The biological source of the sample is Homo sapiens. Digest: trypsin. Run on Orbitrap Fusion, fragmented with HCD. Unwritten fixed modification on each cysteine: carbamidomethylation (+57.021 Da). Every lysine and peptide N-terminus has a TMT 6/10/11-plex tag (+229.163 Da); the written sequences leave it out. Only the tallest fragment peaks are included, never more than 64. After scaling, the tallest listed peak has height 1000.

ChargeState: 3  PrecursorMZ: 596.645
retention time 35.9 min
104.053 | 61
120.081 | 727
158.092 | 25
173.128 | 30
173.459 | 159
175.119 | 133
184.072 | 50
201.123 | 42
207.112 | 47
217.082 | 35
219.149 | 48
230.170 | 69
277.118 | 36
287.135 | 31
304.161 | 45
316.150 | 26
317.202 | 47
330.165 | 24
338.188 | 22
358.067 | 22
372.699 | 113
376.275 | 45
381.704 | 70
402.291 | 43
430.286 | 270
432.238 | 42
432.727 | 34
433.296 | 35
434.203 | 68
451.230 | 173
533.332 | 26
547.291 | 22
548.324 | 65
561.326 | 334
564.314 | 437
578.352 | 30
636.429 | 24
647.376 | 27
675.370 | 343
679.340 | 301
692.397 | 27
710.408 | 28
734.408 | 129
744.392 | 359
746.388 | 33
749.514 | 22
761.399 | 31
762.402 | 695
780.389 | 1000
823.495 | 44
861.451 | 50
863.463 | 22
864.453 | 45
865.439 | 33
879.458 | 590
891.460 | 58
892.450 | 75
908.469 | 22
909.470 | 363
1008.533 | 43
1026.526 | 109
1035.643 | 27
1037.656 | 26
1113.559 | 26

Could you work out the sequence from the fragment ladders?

The neutral mass is 1786.913 Da for the 3+ precursor at m/z 596.645.

Take water plus a proton (19.018) as the start and read the y series from the C-terminus:
y1 175.119: +156.101 = R
y2 304.161: +129.042 = E
y3 451.230: +147.069 = F
y4 564.314: +113.084 = L/I
y5 679.340: +115.026 = D
y6 780.389: +101.049 = T
y7 879.458: +99.069 = V
y8 1026.526: +147.068 = F
y9 1113.559: +87.033 = S
Taking the last y ion from MH+ leaves 674.36 = a gap that this step does not resolve

b series, read from the N-terminus, beginning at a proton (1.007):
b1 317.202: +316.195 = S with the terminal +229.16
b2 430.286: +113.084 = L/I
b3 561.326: +131.040 = M
b4 675.370: +114.044 = N
b5 762.402: +87.032 = S
b6 909.470: +147.068 = F
b7 1008.533: +99.063 = V

Sequence matched: SIMNSFVTDIFER (theoretical mass 1786.913 Da). Caveat: nothing in these steps tells L from I.

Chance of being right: 0.99
Marked peaks:
m/z 175.119: y1+
m/z 304.161: y2+
m/z 451.230: y3+
m/z 564.314: y4+
m/z 679.340: y5+
m/z 780.389: y6+
m/z 879.458: y7+
m/z 1026.526: y8+
m/z 1113.559: y9+
m/z 317.202: b1+
m/z 430.286: b2+
m/z 561.326: b3+
m/z 675.370: b4+
m/z 762.402: b5+
m/z 909.470: b6+
m/z 1008.533: b7+
m/z 158.092: y1-NH3+
m/z 287.135: y2-NH3+
m/z 434.203: y3-NH3+
m/z 547.291: y4-NH3+
m/z 861.451: y7-H2O+
m/z 744.392: b5-H2O+
m/z 891.460: b6-H2O+
m/z 892.450: b6-NH3+
m/z 402.291: a2+
m/z 533.332: a3+
m/z 647.376: a4+
m/z 734.408: a5+
m/z 173.128: int. VT-CO
m/z 201.123: int. VT
m/z 217.082: int. TD
m/z 277.118: int. FE
m/z 316.150: int. VTD
m/z 330.165: int. TDI
m/z 104.053: immonium M
m/z 120.081: immonium F
m/z 230.170: intact tag